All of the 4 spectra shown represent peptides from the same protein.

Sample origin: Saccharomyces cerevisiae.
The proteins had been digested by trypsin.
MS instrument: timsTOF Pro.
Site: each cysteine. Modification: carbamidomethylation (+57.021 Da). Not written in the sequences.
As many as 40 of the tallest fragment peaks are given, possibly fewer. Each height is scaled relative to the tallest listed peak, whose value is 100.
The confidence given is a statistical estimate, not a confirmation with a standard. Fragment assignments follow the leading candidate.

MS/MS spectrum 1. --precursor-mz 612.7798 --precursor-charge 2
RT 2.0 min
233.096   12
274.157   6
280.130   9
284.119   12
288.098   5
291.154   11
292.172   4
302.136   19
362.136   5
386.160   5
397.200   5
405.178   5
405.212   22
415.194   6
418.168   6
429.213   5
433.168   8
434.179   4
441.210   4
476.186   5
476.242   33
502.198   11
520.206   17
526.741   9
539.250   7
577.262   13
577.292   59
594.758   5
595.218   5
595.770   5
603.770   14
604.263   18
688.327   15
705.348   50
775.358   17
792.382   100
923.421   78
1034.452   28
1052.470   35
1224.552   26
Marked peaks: 284.12 [b3-H2O], 302.14 [b3], 362.14 [internal-TEM], 405.18 [a4], 405.21 [y4], 415.19 [internal-QTAN], 433.17 [b4], 476.24 [y5], 502.20 [b5-H2O], 520.21 [b5], 526.74 [y10^2], 577.26 [y11^2], 577.29 [y6], 603.77 [prec-H2O^2], 604.26 [prec-NH3^2], 688.33 [y7-NH3], 705.35 [y7], 775.36 [y8-NH3], 792.38 [y8], 923.42 [y9], 1034.45 [y10-H2O], 1052.47 [y10], 1224.55 [prec]
Candidates:
1. ATEMSQTANSGK [near certain]

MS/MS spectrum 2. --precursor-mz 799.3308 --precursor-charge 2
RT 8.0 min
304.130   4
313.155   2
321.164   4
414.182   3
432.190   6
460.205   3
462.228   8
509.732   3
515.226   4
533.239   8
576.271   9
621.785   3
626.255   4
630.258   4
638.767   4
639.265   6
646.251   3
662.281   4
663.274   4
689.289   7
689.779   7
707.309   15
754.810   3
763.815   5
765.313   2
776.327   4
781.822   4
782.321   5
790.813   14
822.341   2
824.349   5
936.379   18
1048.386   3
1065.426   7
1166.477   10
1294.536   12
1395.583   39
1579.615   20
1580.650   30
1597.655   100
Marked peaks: 304.13 [b3], 414.18 [b4-H2O], 432.19 [b4], 460.21 [internal-TQTE], 462.23 [y4], 515.23 [b5-H2O], 533.24 [b5], 576.27 [y5], 638.77 [y11-H2O^2], 639.27 [y11-NH3^2], 662.28 [b6], 689.29 [y12-H2O^2], 689.78 [y12-NH3^2], 707.31 [y6], 754.81 [y13-H2O^2], 763.82 [y13^2], 776.33 [b7], 790.81 [prec-NH3^2], 822.34 [y7], 936.38 [y8], 1048.39 [y9-NH3], 1065.43 [y9], 1166.48 [y10], 1294.54 [y11], 1395.58 [y12], 1597.66 [prec]
Candidates:
1. AMTQTENDMNSAER [near certain]

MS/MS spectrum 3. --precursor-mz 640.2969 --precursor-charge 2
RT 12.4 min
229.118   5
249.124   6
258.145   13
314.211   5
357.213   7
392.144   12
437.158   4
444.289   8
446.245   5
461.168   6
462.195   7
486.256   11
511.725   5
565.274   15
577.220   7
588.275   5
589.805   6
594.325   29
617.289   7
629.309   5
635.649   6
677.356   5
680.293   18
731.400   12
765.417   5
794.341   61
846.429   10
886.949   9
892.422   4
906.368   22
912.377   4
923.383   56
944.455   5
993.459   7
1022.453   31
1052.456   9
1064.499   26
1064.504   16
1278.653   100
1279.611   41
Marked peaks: 229.12 [internal-VE], 258.15 [b3], 357.21 [b4], 392.14 [internal-DFE], 462.20 [y7^2], 486.26 [b5], 511.73 [y8^2], 565.27 [y4], 680.29 [y5], 794.34 [y6], 923.38 [y7], 1022.45 [y8]
Candidates:
1. SGIVENDFENR [near certain]

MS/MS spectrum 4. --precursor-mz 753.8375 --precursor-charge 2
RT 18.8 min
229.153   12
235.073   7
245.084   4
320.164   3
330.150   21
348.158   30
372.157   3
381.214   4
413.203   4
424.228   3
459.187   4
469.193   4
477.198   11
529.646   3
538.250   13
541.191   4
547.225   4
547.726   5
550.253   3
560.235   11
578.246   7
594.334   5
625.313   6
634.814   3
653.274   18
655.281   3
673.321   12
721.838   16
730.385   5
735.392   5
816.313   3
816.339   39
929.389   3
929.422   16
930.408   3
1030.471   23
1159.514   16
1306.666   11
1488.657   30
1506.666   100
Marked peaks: 235.07 [b2], 320.16 [a3], 330.15 [b3-H2O], 348.16 [b3], 413.20 [b4-CH4SO], 459.19 [b4-H2O], 477.20 [b4], 538.25 [y4], 541.19 [internal-YDDF], 550.25 [a5], 560.24 [b5-H2O], 578.25 [b5], 653.27 [y5], 673.32 [b6-H2O], 721.84 [prec-CH4SO^2], 816.34 [y6], 929.42 [y7], 1030.47 [y8], 1159.51 [y9], 1506.67 [prec]
Candidates:
1. M[+15.9949]SIETLYDDFEK [near certain]

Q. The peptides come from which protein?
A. Oligomycin resistance ATP-dependent permease YOR1 (YOR1, P53049).

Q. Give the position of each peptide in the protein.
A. MSIETLYDDFEK (148-159), ATEMSQTANSGK (847-858), AMTQTENDMNSAER (1169-1182), SGIVENDFENR (1466-1476).

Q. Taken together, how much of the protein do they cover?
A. They cover 3% of the protein, 49 of its 1477 residues.